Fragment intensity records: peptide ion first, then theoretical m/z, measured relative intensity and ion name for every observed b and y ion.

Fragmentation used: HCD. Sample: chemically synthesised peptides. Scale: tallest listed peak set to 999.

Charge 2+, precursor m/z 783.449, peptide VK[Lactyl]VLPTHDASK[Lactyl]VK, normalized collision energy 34
147.1128	80	y1
246.1812	58	y2
300.1918	999	b2
399.2602	589	b3
428.7298	45	y7++
446.2973	17	y3
479.2536	21	y8++
512.3442	45	b4
527.7800	98	y9++
533.3293	44	y4
584.3220	72	y10++
604.3665	83	y5
719.3934	94	y6
733.9143	36	y12++
856.4523	87	y7
957.5000	85	y8
1054.5527	795	y9
1120.5997	66	b10
1167.6368	255	y10
1266.7052	209	y11
1320.7158	32	b11
1419.7842	20	b12

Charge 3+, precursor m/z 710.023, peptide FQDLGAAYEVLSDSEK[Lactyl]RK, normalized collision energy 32
147.1128	592	y1
152.1106	16	y2++
276.1343	728	b2
303.2139	78	y2
360.2060	96	y5++
391.1612	707	b3
417.7194	29	y6++
503.3300	210	y3
504.2453	95	b4
517.7775	65	y8++
561.2667	118	b5
567.3117	185	y9++
631.8329	130	y10++
632.3726	50	y4
703.3409	31	b7
713.3646	460	y11++
719.4046	236	y5
748.8832	353	y12++
784.4017	138	y13++
812.9125	999	y14++
834.4316	73	y6
866.4043	30	b8
869.4545	238	y15++
921.4636	995	y7
926.9680	510	y16++
990.9973	145	y17++
991.4787	188	b17++
995.4469	119	b9
1034.5476	545	y8
1133.6161	241	y9
1262.6587	251	y10
1425.7220	166	y11
1496.7592	97	y12

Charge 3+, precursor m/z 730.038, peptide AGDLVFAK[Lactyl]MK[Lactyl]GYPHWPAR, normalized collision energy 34
129.0659	98	b2
172.1080	55	y3++
175.1190	240	y1
244.0928	999	b3
246.1561	39	y2
333.6772	41	y5++
343.2088	793	y3
357.1768	301	b4
382.2036	42	y6++
456.2453	74	b5
529.2881	332	y4
592.3040	100	y9++
603.3137	30	b6
603.3154	30	b10++
657.8242	93	y10++
666.3470	125	y5
757.8823	130	y11++
763.3998	934	y6
793.4008	93	y12++
866.9351	161	y13++
916.4692	28	y14++
926.4631	161	y7
983.4846	656	y8
1183.6007	497	y9
1314.6412	366	y10
1514.7573	77	y11
1585.7944	29	y12

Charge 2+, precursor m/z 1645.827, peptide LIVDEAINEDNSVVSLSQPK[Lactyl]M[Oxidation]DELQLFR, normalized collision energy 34
175.1190	315	y1
322.1874	211	y2
435.2714	263	y3
563.3300	291	y4
570.3134	255	b5
641.3505	865	b6
676.4141	302	y5
805.4567	577	y6
1067.5190	259	y8
1313.6219	258	b12
1364.6653	999	b24++
1364.6879	999	y10
1579.7784	500	y12

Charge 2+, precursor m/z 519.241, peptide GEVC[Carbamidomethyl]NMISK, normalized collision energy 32
147.1128	375	y1
187.0713	970	b2
234.1448	637	y2
286.1397	73	b3
347.2289	111	y3
376.6751	89	y6++
426.2093	337	y7++
478.2694	126	y4
560.2133	14	b5
592.3123	477	y5
691.2538	9	b6
752.3430	999	y6
804.3379	34	b7
851.4114	458	y7
891.3699	12	b8

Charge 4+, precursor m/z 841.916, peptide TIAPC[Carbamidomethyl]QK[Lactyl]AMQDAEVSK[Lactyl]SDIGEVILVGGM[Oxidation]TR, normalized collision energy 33
175.1190	195	y1
212.1047	401	y3++
215.1390	405	b2
269.1261	27	y5++
286.1761	189	b3
318.6603	29	y6++
480.2235	203	y4
537.2449	999	y5
636.3134	599	y6
749.3975	461	y7
808.3979	31	y22+++
862.4815	211	y8
871.4342	68	b7
943.4734	79	b25+++
961.5499	67	y9
962.4805	141	b26+++
1147.6140	206	y11
1375.7250	35	y13
1462.7570	53	y14

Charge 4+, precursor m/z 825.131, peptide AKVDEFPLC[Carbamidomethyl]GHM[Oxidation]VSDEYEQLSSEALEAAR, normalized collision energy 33
175.1190	207	y1
200.1394	90	b2
246.1561	50	y2
299.2078	50	b3
317.1932	203	y3
414.2347	77	b4
446.2358	289	y4
543.2773	69	b5
559.3198	328	y5
630.3569	360	y6
690.3457	115	b6
759.3995	299	y7
846.4316	511	y8
933.4636	999	y9
994.4442	28	b26+++
1046.5476	255	y10
1117.5347	28	b10
1174.6062	74	y11

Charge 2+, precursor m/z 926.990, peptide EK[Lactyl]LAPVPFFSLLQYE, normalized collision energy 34
148.0604	375	y1
311.1237	765	y2
330.1660	801	b2
404.2342	234	b7++
439.1823	107	y3
443.2500	713	b3
477.7684	135	b8++
514.2871	490	b4
611.3399	173	b5
710.4083	999	b6
954.5295	319	b8
1188.6299	140	b10

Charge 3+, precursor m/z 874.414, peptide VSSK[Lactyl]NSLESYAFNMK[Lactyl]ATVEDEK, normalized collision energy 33
147.1128	375	y1
187.1077	60	b2
276.1554	263	y2
391.1823	296	y3
459.2324	34	b8++
474.2558	43	b4
496.2508	45	y8++
502.7484	69	b9++
520.2249	322	y4
561.7710	53	y9++
588.2988	110	b5
618.7925	29	y10++
619.2933	298	y5
675.3308	91	b6
720.3410	581	y6
750.3542	31	b13++
788.4149	85	b7
791.3781	999	y7
917.4575	135	b8
991.4942	609	y8
1004.4895	127	b9
1122.5347	350	y9
1167.5529	42	b10
1236.5776	294	y10
1238.5900	119	b11
1383.6461	189	y11
1385.6583	73	b12
1454.6832	90	y12

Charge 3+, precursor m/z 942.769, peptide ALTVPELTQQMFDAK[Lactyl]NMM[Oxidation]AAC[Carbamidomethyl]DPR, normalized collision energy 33
175.1190	462	y1
185.1284	164	b2
272.1717	999	y2
286.1761	198	b3
385.2445	37	b4
1140.5391	56	b20++
1212.6293	33	b11
1359.6978	649	b12
1474.7246	194	b13